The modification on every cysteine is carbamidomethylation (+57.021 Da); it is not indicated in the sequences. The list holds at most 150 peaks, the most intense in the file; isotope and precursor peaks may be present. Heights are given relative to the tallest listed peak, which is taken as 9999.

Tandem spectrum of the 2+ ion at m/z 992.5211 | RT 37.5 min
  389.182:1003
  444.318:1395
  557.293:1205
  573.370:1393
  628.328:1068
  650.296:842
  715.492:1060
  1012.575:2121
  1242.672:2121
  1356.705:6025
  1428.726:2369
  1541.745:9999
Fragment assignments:
1356.705  y11
1012.575  y8
1242.672  y10
444.318  y4
573.370  y5
557.293  b5
628.328  b6
Call: AKELDANTEYYIELLAK (90%)
PTMs: none | Chemical formula: C90H142N20O30 | Precursor mass error: +3.8 ppm | Bonds covered: 6 of 16 | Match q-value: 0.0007 | Measured neutral mass: 1983.028 Da | Order taken from the database: A1-D5, T8-E9, Y10-I12, L14-K17

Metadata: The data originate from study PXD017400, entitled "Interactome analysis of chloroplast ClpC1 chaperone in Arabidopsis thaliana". The sample was obtained from Arabidopsis thaliana. Experimental condition: material: rosette leaf, StrepTactin affinity eluate. Digestion was done with trypsin. For these measurements the instrument was Q Exactive.